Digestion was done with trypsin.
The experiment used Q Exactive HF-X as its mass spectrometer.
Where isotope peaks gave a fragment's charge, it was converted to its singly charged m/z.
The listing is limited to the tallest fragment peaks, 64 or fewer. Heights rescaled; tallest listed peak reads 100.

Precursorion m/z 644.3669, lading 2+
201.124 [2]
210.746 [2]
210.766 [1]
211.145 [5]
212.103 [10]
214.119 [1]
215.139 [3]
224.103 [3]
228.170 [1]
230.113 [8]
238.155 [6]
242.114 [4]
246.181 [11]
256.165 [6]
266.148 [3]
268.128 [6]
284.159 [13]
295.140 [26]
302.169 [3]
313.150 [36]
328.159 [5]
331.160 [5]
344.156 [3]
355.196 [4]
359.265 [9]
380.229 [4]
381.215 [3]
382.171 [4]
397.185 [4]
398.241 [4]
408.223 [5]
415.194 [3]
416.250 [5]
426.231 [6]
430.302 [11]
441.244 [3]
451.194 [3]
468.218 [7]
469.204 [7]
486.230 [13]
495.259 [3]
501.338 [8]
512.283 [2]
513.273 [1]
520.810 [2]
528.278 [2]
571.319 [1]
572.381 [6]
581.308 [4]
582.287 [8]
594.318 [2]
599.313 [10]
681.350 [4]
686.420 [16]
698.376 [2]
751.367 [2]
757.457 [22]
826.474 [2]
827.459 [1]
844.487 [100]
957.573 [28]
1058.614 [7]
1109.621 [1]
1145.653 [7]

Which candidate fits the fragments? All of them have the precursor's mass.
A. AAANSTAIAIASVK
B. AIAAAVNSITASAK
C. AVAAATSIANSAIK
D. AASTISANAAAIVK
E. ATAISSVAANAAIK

Answer: D, AASTISANAAAIVK. The number of matched b and y ions is 5 for A, 3 for B, 0 for C, 13 for D and 2 for E.

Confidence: very high
Assignments:
201.124	IS internal
212.103	b_3-H2O
214.119	AAA internal
215.139	TI internal
228.170	y_2-H2O
230.113	b_3
246.181	y_2
256.165	AAI internal
284.159	STI-H2O internal
302.169	STI internal
313.150	b_4-H2O
328.159	ANAA internal
331.160	b_4
344.156	SANA internal
359.265	y_3
426.231	b_5-H2O
430.302	y_4
501.338	y_5
520.810	y_11-H2O²⁺
572.381	y_6
686.420	y_7
757.457	y_8
826.474	y_9-H2O
827.459	y_9-NH3
844.487	y_9
957.573	y_10
1058.614	y_11
1145.653	y_12